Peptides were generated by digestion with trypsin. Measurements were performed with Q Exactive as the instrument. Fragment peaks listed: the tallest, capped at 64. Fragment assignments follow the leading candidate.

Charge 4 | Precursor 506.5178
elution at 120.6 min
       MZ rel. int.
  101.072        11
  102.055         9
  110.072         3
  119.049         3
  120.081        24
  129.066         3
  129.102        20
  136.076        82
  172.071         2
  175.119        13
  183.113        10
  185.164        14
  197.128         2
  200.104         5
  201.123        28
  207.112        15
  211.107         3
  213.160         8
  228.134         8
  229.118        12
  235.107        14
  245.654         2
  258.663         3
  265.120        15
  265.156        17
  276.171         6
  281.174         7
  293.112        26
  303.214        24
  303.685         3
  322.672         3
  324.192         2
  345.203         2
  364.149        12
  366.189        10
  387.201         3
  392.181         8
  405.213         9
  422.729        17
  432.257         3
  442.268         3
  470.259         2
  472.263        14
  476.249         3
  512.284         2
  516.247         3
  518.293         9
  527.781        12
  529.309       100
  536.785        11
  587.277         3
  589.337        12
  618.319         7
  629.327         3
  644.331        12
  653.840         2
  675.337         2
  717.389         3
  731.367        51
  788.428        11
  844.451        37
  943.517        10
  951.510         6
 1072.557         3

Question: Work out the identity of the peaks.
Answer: 175.119 y1; 303.214 y2; 432.257 y3; 529.309 y4; 265.156 y4²⁺; 644.331 y5; 322.672 y5²⁺; 731.367 y6; 366.189 y6²⁺; 844.451 y7; 422.729 y7²⁺; 943.517 y8; 472.263 y8²⁺; 1072.557 y9; 536.785 y9²⁺; 618.319 y10²⁺; 653.840 y11²⁺; 276.171 b2; 405.213 b3; 518.293 b4; 589.337 b5; 717.389 b6; 788.428 b7; 951.510 b8; 476.249 b8²⁺; 512.284 y4-NH3; 527.781 y9-H2O²⁺; 387.201 b3-H2O; 183.113 internal-LS-H2O; 185.164 internal-VL-CO; 200.104 internal-AQ; 201.123 internal-LS; 207.112 internal-AY-CO; 211.107 internal-EV-H2O; 213.160 internal-VL; 229.118 internal-EV; 235.107 internal-AY; 265.120 internal-YE-CO; 293.112 internal-YE; 364.149 internal-AYE; 392.181 internal-YEV; 442.268 internal-KELA; 101.072 imm Q; 102.055 imm E; 120.081 imm F; 136.076 imm Y

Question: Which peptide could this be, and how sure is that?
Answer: FKELAQAYEVLSDPEKR (firm, 99%)